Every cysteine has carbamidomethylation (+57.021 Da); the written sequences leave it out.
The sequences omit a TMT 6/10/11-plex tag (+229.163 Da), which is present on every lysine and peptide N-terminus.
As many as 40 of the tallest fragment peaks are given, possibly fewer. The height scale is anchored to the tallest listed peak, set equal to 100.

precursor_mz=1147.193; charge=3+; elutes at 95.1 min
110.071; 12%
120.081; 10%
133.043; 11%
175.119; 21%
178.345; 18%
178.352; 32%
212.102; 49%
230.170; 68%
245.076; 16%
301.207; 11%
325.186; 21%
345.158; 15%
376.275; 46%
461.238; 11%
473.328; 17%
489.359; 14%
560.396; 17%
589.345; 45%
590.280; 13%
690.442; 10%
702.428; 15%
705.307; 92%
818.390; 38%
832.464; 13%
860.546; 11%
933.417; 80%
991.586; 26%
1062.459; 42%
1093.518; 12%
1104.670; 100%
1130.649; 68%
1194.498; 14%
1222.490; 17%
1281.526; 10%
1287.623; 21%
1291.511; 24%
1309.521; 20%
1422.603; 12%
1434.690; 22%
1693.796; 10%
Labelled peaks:
y1 +R 175.119
y5 589.345
y6 +L 702.428
y11 1287.623
y12 +F 1434.690
y14 +CV 1693.796
b1 +A 301.207
b2 +C 461.238
b3 +E 590.280
b4 +D 705.307
b5 +I 818.390
b6 +D 933.417
b7 +E 1062.459
b8 +C 1222.490
b9 +S 1309.521
b10 +L 1422.603
b9-H2O 1291.511
a8 1194.498
a9 1281.526
int. PN 212.102
int. ED 245.076
int. LPN 325.186
imm(H) 110.071
imm(F) 120.081
imm(C(cam)) 133.043
whole tag 230.170
Best candidate: ACEDIDECSLPNICVFGTCH(+15.99)NLPGLFR [doubtful]; or ACEDIDECSLPNICVFGTCHNLP(+15.99)GLFR [doubtful]
Observed mass: 3438.557 Da

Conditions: Species in the dataset: Homo sapiens and Mus musculus. Protease: trypsin. Acquisition details: instrument LTQ Orbitrap, fragmentation HCD.